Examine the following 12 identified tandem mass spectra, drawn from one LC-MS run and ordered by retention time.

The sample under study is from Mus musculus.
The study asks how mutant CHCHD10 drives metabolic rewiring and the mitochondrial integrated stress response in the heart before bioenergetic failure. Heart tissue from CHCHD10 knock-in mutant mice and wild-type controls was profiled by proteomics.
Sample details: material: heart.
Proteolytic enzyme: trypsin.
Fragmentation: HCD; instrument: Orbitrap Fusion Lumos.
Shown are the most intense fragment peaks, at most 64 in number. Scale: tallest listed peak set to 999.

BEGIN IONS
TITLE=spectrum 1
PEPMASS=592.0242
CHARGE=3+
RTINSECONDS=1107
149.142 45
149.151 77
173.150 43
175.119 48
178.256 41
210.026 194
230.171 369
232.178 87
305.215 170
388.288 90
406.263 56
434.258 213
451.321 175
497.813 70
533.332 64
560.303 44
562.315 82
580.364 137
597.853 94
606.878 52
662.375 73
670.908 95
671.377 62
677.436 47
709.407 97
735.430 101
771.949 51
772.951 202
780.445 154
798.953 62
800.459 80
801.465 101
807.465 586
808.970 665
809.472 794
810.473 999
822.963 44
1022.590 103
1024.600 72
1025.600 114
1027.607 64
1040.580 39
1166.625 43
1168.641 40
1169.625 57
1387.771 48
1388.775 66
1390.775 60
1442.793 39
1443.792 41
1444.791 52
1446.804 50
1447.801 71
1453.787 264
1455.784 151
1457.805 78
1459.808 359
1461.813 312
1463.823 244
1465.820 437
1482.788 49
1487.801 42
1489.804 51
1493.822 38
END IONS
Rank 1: (tmtpro)-EQK(tmtpro)AEEK(tmtpro)
Conf.: fairly confident
Matched intensity: 16%; Source protein: Monocarboxylate transporter 1 (Slc16a1, P53986)
Labelled peaks: {"y1": 451.321, "y2": 580.364, "y3": 709.407, "y4": 780.445, "y5(2+)": 606.878, "y6(2+)": 670.908, "b1": 434.258, "b2": 562.315, "b3(2+)": 497.813, "b4(2+)": 533.332, "b5(2+)": 597.853, "b6(2+)": 662.375, "a1": 406.263, "tag ion": 305.215}

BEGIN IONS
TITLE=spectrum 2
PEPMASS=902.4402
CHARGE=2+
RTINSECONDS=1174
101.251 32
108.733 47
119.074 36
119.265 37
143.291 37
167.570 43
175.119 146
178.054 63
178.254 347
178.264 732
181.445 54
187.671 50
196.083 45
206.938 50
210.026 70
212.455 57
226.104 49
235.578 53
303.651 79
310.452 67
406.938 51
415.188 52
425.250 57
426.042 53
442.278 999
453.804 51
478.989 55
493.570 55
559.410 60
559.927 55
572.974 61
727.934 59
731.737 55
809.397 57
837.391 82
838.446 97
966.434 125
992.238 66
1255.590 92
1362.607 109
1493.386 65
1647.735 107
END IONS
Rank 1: (tmtpro)-EDSNSEPSPDPAVR
Conf.: fairly confident
Matched intensity: 39%; Source protein: Growth/differentiation factor 15 (Gdf15, Q9Z0J7)
Labelled peaks: {"y1": 175.119, "y4": 442.278, "y8": 838.446, "y12": 1255.590, "b5": 837.391, "b6": 966.434, "b10": 1362.607, "y4-NH3": 425.250, "a5": 809.397}

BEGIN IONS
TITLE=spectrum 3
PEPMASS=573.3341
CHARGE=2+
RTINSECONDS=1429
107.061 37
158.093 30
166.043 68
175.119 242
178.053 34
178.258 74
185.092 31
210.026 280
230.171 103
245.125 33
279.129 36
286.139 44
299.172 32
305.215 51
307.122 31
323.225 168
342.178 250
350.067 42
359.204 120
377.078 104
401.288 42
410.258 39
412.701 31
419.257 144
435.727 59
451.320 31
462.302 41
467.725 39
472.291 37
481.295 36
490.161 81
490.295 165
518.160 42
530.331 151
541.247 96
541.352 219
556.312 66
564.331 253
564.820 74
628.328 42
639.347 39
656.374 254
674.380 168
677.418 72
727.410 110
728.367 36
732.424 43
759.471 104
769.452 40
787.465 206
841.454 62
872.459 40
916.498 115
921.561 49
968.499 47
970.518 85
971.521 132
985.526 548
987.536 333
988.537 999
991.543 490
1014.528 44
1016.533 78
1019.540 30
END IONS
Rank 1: (tmtpro)-NAPSLPSR
Conf.: confident
Matched intensity: 31%; Source protein: PALM2-AKAP2 fusion protein (Pakap, O54931)
Labelled peaks: {"y1": 175.119, "y3": 359.204, "y4": 472.291, "y6": 656.374, "y7": 727.410, "b1": 419.257, "b2": 490.295, "b4": 674.380, "b5": 787.465, "y1-NH3": 158.093, "y2-NH3": 245.125, "y3-NH3": 342.178, "y6-NH3": 639.347, "b5-H2O": 769.452, "a2": 462.302, "a5": 759.471, "parent-H2O(2+)": 564.331, "parent-NH3(2+)": 564.820, "tag ion": 305.215}

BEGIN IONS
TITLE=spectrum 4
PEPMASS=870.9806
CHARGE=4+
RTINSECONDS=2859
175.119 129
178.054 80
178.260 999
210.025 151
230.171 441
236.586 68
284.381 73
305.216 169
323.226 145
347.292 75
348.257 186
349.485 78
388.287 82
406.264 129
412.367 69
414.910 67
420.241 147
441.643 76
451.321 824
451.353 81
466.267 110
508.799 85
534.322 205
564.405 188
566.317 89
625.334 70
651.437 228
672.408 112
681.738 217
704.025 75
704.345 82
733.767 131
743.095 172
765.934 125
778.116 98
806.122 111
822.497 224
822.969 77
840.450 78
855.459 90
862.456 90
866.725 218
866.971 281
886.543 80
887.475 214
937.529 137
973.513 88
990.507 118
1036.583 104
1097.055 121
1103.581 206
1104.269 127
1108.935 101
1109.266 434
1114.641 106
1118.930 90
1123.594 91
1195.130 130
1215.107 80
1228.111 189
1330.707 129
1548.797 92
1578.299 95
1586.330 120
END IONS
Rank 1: (tmtpro)-TQPVREPSAPK(tmtpro)LEGQMGEDGNSIK(tmtpro)
Conf.: fairly confident
Matched intensity: 29%; Source protein: Neural cell adhesion molecule 1 (Ncam1, P13595)
Labelled peaks: {"y1": 451.321, "y2": 564.405, "y3": 651.437, "y5": 822.497, "y6": 937.529, "y8": 1123.594, "b1": 406.264, "b2": 534.322, "b5": 886.543, "b15(3+)": 743.095, "parent-NH3(4+)": 866.725, "tag ion": 305.216, "parent-NH3(4+) 13C": 866.971}

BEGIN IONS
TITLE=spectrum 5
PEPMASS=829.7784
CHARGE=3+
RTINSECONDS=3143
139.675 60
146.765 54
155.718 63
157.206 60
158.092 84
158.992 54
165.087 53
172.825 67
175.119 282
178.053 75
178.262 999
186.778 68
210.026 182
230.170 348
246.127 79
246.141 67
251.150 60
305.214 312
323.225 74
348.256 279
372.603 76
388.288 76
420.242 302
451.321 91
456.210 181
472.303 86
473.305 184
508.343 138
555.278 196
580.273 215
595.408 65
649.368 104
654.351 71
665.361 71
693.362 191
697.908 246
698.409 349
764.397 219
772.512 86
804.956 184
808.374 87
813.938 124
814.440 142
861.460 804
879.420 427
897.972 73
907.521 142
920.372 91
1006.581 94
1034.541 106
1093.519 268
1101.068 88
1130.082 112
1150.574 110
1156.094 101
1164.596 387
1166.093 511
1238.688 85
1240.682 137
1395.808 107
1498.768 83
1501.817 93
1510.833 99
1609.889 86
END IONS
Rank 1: (tmtpro)-DC(cam)LADVDTK(tmtpro)PAYQNLR
Conf.: confident
Matched intensity: 40%
Labelled peaks: {"y1": 175.119, "y7": 861.460, "y9(2+)": 697.908, "y11(2+)": 804.956, "y15(2+)": 1034.541, "b1": 420.242, "b2": 580.273, "b3": 693.362, "b4": 764.397, "b5": 879.420, "b7": 1093.519, "b9(2+)": 813.938, "y1-NH3": 158.092, "a3": 665.361, "tag ion": 305.214, "y9(2+) 13C": 698.409, "b9(2+) 13C": 814.440}

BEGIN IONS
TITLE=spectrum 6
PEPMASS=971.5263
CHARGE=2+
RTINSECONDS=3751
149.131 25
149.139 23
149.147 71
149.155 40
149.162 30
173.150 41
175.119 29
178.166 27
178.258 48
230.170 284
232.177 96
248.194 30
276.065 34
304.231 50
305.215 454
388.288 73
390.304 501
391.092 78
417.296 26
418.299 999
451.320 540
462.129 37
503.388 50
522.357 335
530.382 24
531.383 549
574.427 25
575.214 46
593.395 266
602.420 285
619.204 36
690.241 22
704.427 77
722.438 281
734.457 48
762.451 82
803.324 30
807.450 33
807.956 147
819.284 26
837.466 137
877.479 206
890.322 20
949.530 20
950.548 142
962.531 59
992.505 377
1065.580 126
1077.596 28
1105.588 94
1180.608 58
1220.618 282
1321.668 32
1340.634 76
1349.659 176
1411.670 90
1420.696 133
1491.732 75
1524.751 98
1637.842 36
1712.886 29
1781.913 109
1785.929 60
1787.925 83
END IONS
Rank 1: (tmtpro)-ILAC(cam)DDLDEAAK(tmtpro)
Conf.: confident
Matched intensity: 80%; Source protein: Succinate--CoA ligase [ADP-forming] subunit beta, mitochondrial (Sucla2, Q9Z2I9)
Labelled peaks: {"y1": 451.320, "y2": 522.357, "y3": 593.395, "y4": 722.438, "y5": 837.466, "y6": 950.548, "y7": 1065.580, "y8": 1180.608, "y9": 1340.634, "y10": 1411.670, "y11": 1524.751, "b1": 418.299, "b2": 531.383, "b3": 602.420, "b4": 762.451, "b5": 877.479, "b6": 992.505, "b7": 1105.588, "b8": 1220.618, "b9": 1349.659, "b10": 1420.696, "b11": 1491.732, "y4-H2O": 704.427, "a1": 390.304, "a2": 503.388, "a3": 574.427, "a4": 734.457, "a7": 1077.596, "a9": 1321.668, "int. C(cam)D": 276.065, "int. C(cam)DD": 391.092, "int. AC(cam)DD": 462.129, "tag ion": 305.215}

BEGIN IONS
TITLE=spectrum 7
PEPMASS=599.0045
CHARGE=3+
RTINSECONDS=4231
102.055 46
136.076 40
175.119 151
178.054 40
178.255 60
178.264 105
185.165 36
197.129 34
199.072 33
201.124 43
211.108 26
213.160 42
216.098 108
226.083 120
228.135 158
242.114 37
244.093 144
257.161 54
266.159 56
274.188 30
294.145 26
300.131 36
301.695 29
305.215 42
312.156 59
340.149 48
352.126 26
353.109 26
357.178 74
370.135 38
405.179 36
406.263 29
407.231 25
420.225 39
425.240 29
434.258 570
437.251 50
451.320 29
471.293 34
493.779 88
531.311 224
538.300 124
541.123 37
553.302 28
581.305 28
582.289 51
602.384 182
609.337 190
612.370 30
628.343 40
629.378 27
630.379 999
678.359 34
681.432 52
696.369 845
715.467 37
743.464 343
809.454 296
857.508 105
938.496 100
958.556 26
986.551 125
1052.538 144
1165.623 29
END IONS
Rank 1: (tmtpro)-EPVLNEISATYVR
Conf.: confident
Matched intensity: 84%; Source protein: Nicotinamide/nicotinic acid mononucleotide adenylyltransferase 3 (Nmnat3, Q99JR6)
Labelled peaks: {"y1": 175.119, "y2": 274.188, "y3": 437.251, "y4": 538.300, "y5": 609.337, "y6": 696.369, "y7": 809.454, "y8": 938.496, "y9": 1052.538, "y10": 1165.623, "b1": 434.258, "b2": 531.311, "b3": 630.379, "b4": 743.464, "b5": 857.508, "b6": 986.551, "y2-NH3": 257.161, "y3-NH3": 420.225, "y6-H2O": 678.359, "b3-H2O": 612.370, "a1": 406.263, "a3": 602.384, "a4": 715.467, "a6": 958.556, "int. VL-CO": 185.165, "int. PV": 197.129, "int. IS": 201.124, "int. VL": 213.160, "int. NE-CO": 216.098, "int. NE-H2O": 226.083, "int. LN": 228.135, "int. NE": 244.093, "int. LNE": 357.178, "int. PVLNE": 553.302, "imm E": 102.055, "imm Y": 136.076, "tag ion": 305.215}

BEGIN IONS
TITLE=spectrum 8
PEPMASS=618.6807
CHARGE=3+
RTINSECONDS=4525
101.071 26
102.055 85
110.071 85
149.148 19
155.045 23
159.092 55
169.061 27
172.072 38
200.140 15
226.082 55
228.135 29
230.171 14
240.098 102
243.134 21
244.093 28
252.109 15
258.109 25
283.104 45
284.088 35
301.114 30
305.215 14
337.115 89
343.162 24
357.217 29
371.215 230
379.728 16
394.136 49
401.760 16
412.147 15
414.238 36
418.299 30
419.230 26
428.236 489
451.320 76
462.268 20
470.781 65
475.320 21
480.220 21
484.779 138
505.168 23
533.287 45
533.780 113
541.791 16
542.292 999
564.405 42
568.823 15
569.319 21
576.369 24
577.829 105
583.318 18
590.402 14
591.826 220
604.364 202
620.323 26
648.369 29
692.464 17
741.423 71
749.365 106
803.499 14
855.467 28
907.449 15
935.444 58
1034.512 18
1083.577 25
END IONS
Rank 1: (tmtpro)-DAEEWVQQLK(tmtpro)
Conf.: fairly confident
Matched intensity: 12%; Source protein: Src kinase-associated phosphoprotein 2 (Skap2, Q3UND0)
Labelled peaks: {"y1": 451.320, "y2": 564.405, "y3": 692.464, "b3": 620.323, "b4": 749.365, "b5": 935.444, "b6": 1034.512, "y4-NH3": 803.499, "a5": 907.449, "imm Q": 101.071, "imm E": 102.055, "imm W": 159.092, "tag ion": 305.215}

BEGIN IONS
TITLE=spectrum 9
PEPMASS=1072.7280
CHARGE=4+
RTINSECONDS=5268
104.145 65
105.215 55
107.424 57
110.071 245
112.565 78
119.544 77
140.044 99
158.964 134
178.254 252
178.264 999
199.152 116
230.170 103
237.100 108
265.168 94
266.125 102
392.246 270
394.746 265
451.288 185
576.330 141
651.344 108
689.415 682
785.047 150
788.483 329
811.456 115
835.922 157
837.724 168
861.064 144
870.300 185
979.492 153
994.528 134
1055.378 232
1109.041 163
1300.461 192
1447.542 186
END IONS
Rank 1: (tmtpro)-SPSIVLADADMEHAVDQC(cam)HEALFFNMGQC(cam)C(cam)C(cam)AGSR
Conf.: fairly confident
Matched intensity: 42%; Source protein: Aldehyde dehydrogenase X, mitochondrial (Aldh1b1, Q9CZS1)
Labelled peaks: {"y7": 870.300, "y9": 1055.378, "y11": 1300.461, "y12": 1447.542, "b1": 392.246, "b3": 576.330, "b4": 689.415, "b5": 788.483, "b13(2+)": 835.922, "b21(3+)": 861.064, "imm H": 110.071}

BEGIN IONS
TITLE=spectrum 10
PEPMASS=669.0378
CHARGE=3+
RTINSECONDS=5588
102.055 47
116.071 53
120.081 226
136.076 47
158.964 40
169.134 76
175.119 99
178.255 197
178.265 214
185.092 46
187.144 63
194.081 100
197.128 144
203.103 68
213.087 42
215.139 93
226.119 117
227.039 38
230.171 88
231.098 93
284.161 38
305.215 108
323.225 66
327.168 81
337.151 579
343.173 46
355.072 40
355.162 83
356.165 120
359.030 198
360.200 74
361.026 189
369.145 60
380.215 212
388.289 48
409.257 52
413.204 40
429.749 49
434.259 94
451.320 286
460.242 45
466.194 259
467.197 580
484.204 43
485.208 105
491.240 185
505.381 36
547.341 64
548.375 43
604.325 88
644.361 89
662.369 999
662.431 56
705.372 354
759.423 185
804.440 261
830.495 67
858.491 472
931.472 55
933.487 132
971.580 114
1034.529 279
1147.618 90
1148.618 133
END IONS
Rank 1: (tmtpro)-ELDPVLTEVTLMNAR
Conf.: confident
Matched intensity: 42%; Source protein: Conserved oligomeric Golgi complex subunit 4 (Cog4, Q8R1U1)
Labelled peaks: {"y1": 175.119, "y3": 360.200, "y4": 491.240, "y5": 604.325, "y6": 705.372, "y7": 804.440, "y8": 933.487, "y9": 1034.529, "y10": 1147.618, "b1": 434.259, "b2": 547.341, "b3": 662.369, "b4": 759.423, "b5": 858.491, "b6": 971.580, "y3-NH3": 343.173, "b3-H2O": 644.361, "a5": 830.495, "imm E": 102.055, "tag ion": 305.215}

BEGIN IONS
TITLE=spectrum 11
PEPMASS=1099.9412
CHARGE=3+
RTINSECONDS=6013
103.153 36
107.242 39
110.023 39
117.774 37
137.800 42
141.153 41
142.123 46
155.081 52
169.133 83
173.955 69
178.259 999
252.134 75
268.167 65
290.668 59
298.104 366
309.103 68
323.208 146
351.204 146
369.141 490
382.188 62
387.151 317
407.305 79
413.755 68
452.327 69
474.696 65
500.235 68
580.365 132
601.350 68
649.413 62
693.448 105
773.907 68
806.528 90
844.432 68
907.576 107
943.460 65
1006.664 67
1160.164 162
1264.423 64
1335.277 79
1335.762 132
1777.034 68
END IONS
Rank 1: (ac)-GESALEPGPVPETPAGGPVHAVTVVTLLEK(tmtpro)
Conf.: fairly confident
Matched intensity: 44%; Source protein: Caveolae-associated protein 3 (Cavin3, Q91VJ2)
Labelled peaks: {"y2": 580.365, "y3": 693.448, "y4": 806.528, "y5": 907.576, "y6": 1006.664, "y20(2+)": 1160.164, "y24(2+)": 1335.277, "b4": 387.151, "b5": 500.235, "b3-H2O": 298.104, "b4-H2O": 369.141, "int. PGP": 252.134, "int. PGPV": 351.204}

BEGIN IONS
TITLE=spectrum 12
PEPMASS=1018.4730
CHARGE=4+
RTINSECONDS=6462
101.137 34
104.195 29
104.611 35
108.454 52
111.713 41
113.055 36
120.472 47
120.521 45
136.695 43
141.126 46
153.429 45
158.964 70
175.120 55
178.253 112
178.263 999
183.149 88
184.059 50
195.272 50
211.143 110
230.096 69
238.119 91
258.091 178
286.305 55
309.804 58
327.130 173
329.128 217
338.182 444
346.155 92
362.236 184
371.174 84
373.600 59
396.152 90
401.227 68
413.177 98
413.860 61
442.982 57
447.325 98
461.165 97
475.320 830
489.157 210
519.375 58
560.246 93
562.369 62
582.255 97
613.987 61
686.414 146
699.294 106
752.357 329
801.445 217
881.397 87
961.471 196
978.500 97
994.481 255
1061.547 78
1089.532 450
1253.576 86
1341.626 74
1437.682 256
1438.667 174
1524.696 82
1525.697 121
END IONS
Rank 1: (tmtpro)-GLPNDC(cam)QPC(cam)AC(cam)PLISPSNNFSPSC(cam)VLEGLEDYR
Conf.: fairly confident
Matched intensity: 64%; Source protein: Laminin subunit alpha-2 (Lama2, Q60675)
Labelled peaks: {"y1": 175.120, "y2": 338.182, "y4": 582.255, "y6": 752.357, "y7": 881.397, "y8": 994.481, "y10": 1253.576, "y12": 1437.682, "y13": 1524.696, "b1": 362.236, "b2": 475.320, "b4": 686.414, "b5": 801.445, "b6": 961.471, "b7": 1089.532, "a2": 447.325, "int. LP-CO": 183.149, "int. LP": 211.143, "int. PC(cam)-CO": 230.096, "int. PC(cam)": 258.091, "int. PND": 327.130, "int. PC(cam)A": 329.128, "int. C(cam)PL": 371.174, "int. PSNN": 413.177, "int. PC(cam)AC(cam)": 489.157, "int. PSNNF": 560.246, "int. PC(cam)AC(cam)PL": 699.294, "y13 13C": 1525.697}